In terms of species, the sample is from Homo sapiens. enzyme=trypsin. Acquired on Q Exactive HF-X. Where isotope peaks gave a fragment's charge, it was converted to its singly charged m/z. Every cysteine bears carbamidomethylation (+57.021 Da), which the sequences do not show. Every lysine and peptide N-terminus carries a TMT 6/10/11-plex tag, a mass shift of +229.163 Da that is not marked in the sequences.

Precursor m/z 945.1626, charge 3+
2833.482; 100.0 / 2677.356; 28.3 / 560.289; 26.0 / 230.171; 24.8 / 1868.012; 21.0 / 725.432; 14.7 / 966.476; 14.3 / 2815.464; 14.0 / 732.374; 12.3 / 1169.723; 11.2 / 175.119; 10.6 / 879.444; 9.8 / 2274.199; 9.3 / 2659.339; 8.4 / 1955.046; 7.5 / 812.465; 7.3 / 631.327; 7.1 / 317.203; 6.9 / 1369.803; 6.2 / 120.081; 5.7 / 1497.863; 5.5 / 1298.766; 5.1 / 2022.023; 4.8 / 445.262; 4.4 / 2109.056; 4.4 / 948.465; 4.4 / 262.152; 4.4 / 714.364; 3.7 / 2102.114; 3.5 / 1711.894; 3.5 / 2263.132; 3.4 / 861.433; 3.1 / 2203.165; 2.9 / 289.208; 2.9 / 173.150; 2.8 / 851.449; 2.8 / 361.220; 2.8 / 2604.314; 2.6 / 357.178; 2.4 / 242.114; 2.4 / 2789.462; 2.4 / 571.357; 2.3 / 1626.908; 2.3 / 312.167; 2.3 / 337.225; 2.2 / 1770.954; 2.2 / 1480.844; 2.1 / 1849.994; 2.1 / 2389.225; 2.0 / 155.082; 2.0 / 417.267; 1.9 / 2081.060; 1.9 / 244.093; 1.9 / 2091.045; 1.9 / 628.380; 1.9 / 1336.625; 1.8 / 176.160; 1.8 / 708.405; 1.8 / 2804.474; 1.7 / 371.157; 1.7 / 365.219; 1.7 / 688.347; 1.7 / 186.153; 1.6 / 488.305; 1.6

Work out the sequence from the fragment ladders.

The precursor at m/z 945.1626 with charge 3+ has a neutral mass of 2832.466 Da.

y series | from C-terminus | start H2O + H+ (19.018):
y1 175.119: +156.101 = R
y2 262.152: +87.033 = S
y3 361.220: +99.068 = V
y5 571.357: +210.137 = a gap that fits L/I + P (order open)
y6 628.380: +57.023 = G
y7 725.432: +97.052 = P
y8 812.465: +87.033 = S
y9 1169.723: +357.258 = K(+229.16)
y10 1298.766: +129.043 = E
y11 1369.803: +71.037 = A
y12 1497.863: +128.060 = Q
y13 1626.908: +129.045 = E
y15 1770.954: +144.046 = a gap that fits G + S (order open)
y16 1868.012: +97.058 = P
y17 1955.046: +87.034 = S
y18 2102.114: +147.068 = F
y19 2203.165: +101.051 = T
y20 2274.199: +71.034 = A
y21 2389.225: +115.026 = D
Last y ion to MH+: 444.25 = a gap that fits N + T, or Q + S, after taking off the terminal +229.16 (order open)

b-ion series, N-terminus onward, starting at 1.007 (a proton):
b1 317.203: +316.196 = S with the terminal +229.16
b2 445.262: +128.059 = Q
b3 560.289: +115.027 = D
b4 631.327: +71.038 = A
b5 732.374: +101.047 = T
b6 879.444: +147.070 = F
b7 966.476: +87.032 = S
b(n) 1336.625: +370.149 = residues not identified by this step
b(n) 2022.023: +685.398 = residues not identified by this step
b(n) 2109.056: +87.033 = S
b(n) 2263.132: +154.076 = a gap that fits G + P (order open)

Sequence with mass gaps: SQDATFSP{144.046}EQAEKSPG{210.137}VSR.

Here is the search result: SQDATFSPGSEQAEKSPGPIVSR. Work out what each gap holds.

144.046 Da is GS, whose residues add up to 144.053.
210.137 Da is PI, whose residues add up to 210.137.
Whole peptide: calculated 2832.466 Da, measured 2832.466.

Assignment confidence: 0.99
Peak identities: 120.081: F immonium; 155.082: int PG; 175.119: y1; 230.171: tag ion; 242.114: int SPG; 244.093: int QD; 262.152: y2; 289.208: a1; 317.203: b1; 361.220: y3; 365.219: int PGPI; 371.157: int PGSE; 417.267: a2; 445.262: b2; 560.289: b3; 571.357: y5; 628.380: y6; 631.327: b4; 708.405: y7-NH3; 714.364: b5-H2O; 725.432: y7; 732.374: b5; 812.465: y8; 851.449: a6; 861.433: b6-H2O; 879.444: b6; 948.465: b7-H2O; 966.476: b7; 1169.723: y9; 1298.766: y10; 1336.625: b11; 1369.803: y11; 1480.844: y12-NH3; 1497.863: y12; 1626.908: y13; 1770.954: y15; 1849.994: y16-H2O; 1868.012: y16; 1955.046: y17; 2022.023: b15; 2081.060: a16; 2091.045: b16-H2O; 2102.114: y18; 2109.056: b16; 2203.165: y19; 2263.132: b18; 2274.199: y20; 2389.225: y21; 2833.482: parent